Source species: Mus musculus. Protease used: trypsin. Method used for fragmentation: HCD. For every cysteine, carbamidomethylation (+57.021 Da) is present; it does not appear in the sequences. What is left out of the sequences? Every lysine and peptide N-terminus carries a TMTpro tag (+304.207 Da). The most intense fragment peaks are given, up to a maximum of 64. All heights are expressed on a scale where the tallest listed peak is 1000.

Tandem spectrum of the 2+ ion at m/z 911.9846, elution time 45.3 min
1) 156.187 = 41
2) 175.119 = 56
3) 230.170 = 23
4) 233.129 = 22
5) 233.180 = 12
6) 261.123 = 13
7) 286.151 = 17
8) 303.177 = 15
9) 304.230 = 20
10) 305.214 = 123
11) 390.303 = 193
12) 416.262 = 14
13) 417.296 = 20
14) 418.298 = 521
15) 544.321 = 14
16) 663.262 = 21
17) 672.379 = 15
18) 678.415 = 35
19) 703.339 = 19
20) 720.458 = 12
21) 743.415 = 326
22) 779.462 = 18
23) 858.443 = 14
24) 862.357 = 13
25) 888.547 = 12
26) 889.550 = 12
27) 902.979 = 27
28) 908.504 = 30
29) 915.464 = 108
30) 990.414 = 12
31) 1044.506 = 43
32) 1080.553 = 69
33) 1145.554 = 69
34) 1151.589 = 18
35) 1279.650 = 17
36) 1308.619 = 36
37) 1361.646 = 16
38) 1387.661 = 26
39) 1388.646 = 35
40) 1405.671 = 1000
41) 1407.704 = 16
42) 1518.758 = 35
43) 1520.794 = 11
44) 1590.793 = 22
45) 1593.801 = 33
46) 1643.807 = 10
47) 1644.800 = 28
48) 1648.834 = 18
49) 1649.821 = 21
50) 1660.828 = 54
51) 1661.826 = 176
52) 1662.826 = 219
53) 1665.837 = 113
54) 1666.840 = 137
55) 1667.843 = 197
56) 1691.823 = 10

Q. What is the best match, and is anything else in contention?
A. LPYTEGDAQQLQR
Match confidence: 99%
Competing matches: nothing close

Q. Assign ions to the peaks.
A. y1 = 175.119, y2 = 303.177, y3 = 416.262, y4 = 544.321, y5 = 672.379, y6 = 743.415, y7 = 858.443, y8 = 915.464, y9 = 1044.506, y10 = 1145.554, y11 = 1308.619, y12 = 1405.671, y12^2 = 703.339, b1 = 418.298, b3 = 678.415, b4 = 779.462, b5 = 908.504, b7 = 1080.553, b8 = 1151.589, b9 = 1279.650, b10 = 1407.704, b11 = 1520.794, y2-17 = 286.151, y12-18 = 1387.661, y12-17 = 1388.646, a1 = 390.303, precursor-18^2 = 902.979, int. PY-28 = 233.129, int. PY = 261.123, int. PYTEGD = 663.262, cleaved tag = 305.214

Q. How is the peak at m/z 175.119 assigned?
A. Peak m/z 175.119 -> y1: the last residue (R), charge 1+.

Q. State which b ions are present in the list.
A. b1, b3, b4, b5, b7, b8, b9, b10 and b11.

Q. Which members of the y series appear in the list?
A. y1, y2, y3, y4, y5, y6, y7, y8, y9, y10, y11 and y12.

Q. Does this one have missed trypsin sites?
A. None were missed.